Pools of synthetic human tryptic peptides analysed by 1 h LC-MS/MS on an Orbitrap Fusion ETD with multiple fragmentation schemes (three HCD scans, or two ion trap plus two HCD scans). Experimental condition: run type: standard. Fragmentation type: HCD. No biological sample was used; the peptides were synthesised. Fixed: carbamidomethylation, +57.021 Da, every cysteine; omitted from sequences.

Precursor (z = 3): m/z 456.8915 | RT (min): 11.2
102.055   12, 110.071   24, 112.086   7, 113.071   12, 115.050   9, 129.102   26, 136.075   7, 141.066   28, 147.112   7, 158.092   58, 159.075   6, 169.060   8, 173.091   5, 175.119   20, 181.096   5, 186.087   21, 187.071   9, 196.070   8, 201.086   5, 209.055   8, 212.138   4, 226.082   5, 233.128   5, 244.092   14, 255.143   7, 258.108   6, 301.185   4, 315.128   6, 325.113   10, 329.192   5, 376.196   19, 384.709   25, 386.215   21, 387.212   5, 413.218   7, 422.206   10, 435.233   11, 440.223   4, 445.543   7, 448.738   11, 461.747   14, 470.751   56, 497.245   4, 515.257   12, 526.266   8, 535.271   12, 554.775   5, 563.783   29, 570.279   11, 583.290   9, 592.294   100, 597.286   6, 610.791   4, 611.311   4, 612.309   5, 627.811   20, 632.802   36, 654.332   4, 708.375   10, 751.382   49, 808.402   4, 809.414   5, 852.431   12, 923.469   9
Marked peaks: 102.055 is imm. E | 112.086 is imm. R-NH3 | 115.050 is internal GG | 158.092 is a(2) | 159.075 is internal GE-CO | 169.060 is b(2)-NH3 | 173.091 is internal AT | 175.119 is y(1) | 186.087 is b(2) | 187.071 is internal GE | 201.086 is internal EA | 226.082 is b(3)-NH3 | 244.092 is internal GGE | 255.143 is y(2)-NH3 | 258.108 is internal GEA | 315.128 is internal AGGE | 329.192 is y(3) | 376.196 is y(7)-NH3++ | 384.709 is y(7)++ | 386.215 is y(4) | 435.233 is y(8)++ | 440.223 is internal PREG | 461.747 is y(9)-H2O++ | 470.751 is y(9)++ | 497.245 is y(5)-H2O | 515.257 is y(5) | 526.266 is y(10)-H2O++ | 535.271 is y(10)++ | 554.775 is y(11)-H2O++ | 563.783 is y(11)++ | 583.290 is y(12)-H2O++ | 592.294 is y(12)++ | 627.811 is y(13)++ | 654.332 is y(6)-NH3 | 751.382 is y(7)-NH3 | 852.431 is y(8)-NH3 | 923.469 is y(9)-NH3
Likeliest peptide: NAGGEATPREGGPR
Match confidence: very high
Modifications: none
Error: -1.1 ppm
Share of listed intensity explained: 69%
Bonds covered: 11 of 13
Order not fixed by the main ion series: P8-R9, G12-P13